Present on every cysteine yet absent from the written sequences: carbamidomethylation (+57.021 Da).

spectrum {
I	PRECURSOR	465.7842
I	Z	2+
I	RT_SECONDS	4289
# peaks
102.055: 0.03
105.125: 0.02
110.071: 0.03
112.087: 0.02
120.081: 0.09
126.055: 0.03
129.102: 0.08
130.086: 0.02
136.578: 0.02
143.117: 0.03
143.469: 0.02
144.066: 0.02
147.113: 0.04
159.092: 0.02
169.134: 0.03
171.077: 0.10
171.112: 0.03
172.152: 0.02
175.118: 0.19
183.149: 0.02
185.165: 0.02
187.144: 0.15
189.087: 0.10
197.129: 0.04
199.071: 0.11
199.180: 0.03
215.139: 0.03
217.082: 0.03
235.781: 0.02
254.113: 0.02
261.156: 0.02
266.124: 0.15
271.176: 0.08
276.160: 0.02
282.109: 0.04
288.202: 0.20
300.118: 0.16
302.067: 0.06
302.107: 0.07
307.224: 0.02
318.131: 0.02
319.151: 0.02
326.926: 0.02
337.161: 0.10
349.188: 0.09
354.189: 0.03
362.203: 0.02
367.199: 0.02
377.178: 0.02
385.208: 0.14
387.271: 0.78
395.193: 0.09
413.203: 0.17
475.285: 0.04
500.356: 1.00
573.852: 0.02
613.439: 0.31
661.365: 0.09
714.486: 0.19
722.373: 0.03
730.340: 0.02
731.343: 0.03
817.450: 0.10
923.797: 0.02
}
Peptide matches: {"ESTLIVLR": "almost certain"}
Modifications: none; Molecular formula: C41H75N11O13; Protein: General stress protein (BSQ49_10675, A0A3Q8CEX2); Residues: 184-191; Neutral mass: 929.554 Da
Annotation: y4 500.356 | y3 387.271 | y5 613.439 | y2 288.202 | y1 175.118 | y6 714.486 | b4-18 413.203 | b3-18 300.118 | internal TL-28 187.144 | b2-18 199.071 | a2 189.087 | y2-17 271.176 | internal TL-18 197.129 | internal TL 215.139 | b2 217.082 | a1 102.055 | b3 318.131 | imm. R-17 112.087 | y5^2+ 307.224

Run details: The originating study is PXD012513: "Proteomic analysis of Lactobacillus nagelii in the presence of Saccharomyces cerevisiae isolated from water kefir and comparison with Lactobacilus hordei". The sample: organism: Liquorilactobacillus hordei; strain: TMW 1.1822; material: whole culture cells; treatment: none (single culture); time: 10 hour; medium: water kefir medium. The protease used was trypsin. Instrument = Q Exactive HF; fragmentation = HCD.